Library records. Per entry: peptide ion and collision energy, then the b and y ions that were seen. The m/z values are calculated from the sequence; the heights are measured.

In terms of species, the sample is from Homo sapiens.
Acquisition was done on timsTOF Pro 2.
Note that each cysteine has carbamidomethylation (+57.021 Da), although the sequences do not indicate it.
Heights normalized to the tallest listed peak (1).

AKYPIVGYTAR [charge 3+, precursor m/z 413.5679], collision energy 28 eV
363.203(0.37)[b3] 460.255(1.00)[b4]
567.289(0.72)[y5] 573.340(0.52)[b5]
666.357(0.66)[y6]

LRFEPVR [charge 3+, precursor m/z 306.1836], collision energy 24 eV
270.192(0.77)[b2] 371.240(0.57)[y3]
402.230(0.62)[y6++] 417.261(1.00)[b3]
500.283(0.43)[y4] 546.303(0.39)[b4]
647.351(0.31)[y5]

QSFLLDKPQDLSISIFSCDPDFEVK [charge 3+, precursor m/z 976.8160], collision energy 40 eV
375.224(0.83)[y3] 476.250(0.59)[b4]
505.218(0.52)[y8++] 548.734(1.00)[y9++]
622.269(0.61)[y10++] 643.343(0.44)[b11++]
678.811(0.70)[y11++] 686.859(0.96)[b12++]
704.361(0.62)[b6] 722.327(0.86)[y12++]
734.372(0.20)[y6] 743.401(0.50)[b13++]
786.917(0.73)[b14++] 832.456(0.79)[b7]
843.459(0.54)[b15++] 849.399(0.53)[y7]
916.993(0.87)[b16++] 960.509(0.52)[b17++]
1009.430(0.44)[y8] 1096.462(0.43)[y9]
1113.043(0.44)[y19++] 1170.557(0.46)[y20++]
1172.595(0.28)[b10] 1227.099(0.50)[y21++]
1243.530(0.72)[y10] 1277.612(0.50)[b22++]
1342.133(0.31)[b23++] 1357.175(0.57)[y23++]
1443.646(0.15)[y12] 1485.795(0.19)[b13]

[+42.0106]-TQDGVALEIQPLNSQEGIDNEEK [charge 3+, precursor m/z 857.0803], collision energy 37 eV
147.113(0.02)[y1] 272.124(0.22)[b2]
387.151(0.18)[b3] 614.278(0.27)[b6]
727.362(0.15)[b7] 856.405(0.54)[b8]
857.418(1.00)[y15++] 978.481(0.27)[y17++]
1092.045(0.18)[y20++] 1149.558(0.17)[y21++]
1213.588(0.16)[y22++]

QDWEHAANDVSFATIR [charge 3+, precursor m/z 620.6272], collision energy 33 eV
244.093(0.46)[b2] 288.203(0.25)[y2]
304.182(0.40)[y5++] 348.640(0.39)[b5++]
384.159(0.40)[b6++] 389.251(0.41)[y3]
419.678(0.31)[b7++] 460.288(1.00)[y4]
534.213(0.33)[b9++] 559.215(0.19)[b4]
583.747(0.49)[b10++] 607.356(0.34)[y5]
651.333(0.38)[y12++] 694.388(0.35)[y6]
696.274(0.37)[b5] 767.311(0.28)[b6]
793.457(0.38)[y7] 808.894(0.29)[y14++]
838.348(0.18)[b7] 866.408(0.30)[y15++]
908.484(0.28)[y8] 1022.527(0.29)[y9]
1067.418(0.85)[b9] 1093.564(0.20)[y10]
1164.601(0.12)[y11] 1166.486(0.11)[b10]
1253.518(0.15)[b11] 1301.660(0.31)[y12]

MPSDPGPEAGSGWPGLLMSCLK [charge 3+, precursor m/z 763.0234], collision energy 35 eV
260.197(0.86)[y2] 631.325(0.73)[y11++]
674.841(0.76)[y12++] 751.384(1.00)[y6]
880.429(0.31)[y17++] 921.490(0.17)[y8]
1029.985(0.89)[y20++] 1078.511(0.77)[y21++]

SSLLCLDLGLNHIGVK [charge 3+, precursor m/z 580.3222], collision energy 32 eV
246.181(0.46)[y2] 288.155(0.51)[b3]
303.203(0.23)[y3] 334.198(0.14)[y6++]
401.239(0.73)[b4] 416.287(0.20)[y4]
419.251(0.38)[y8++] 475.793(0.39)[y9++]
533.306(0.62)[y10++] 553.346(0.44)[y5]
561.270(0.18)[b5] 589.848(0.32)[y11++]
667.389(0.41)[y6] 669.864(0.66)[y12++]
674.354(0.30)[b6] 726.406(0.55)[y13++]
780.473(0.32)[y7] 782.948(0.27)[y14++]
789.381(0.36)[b7] 837.494(1.00)[y8]
950.578(0.32)[y9] 1065.605(0.44)[y10]
1178.689(0.16)[y11]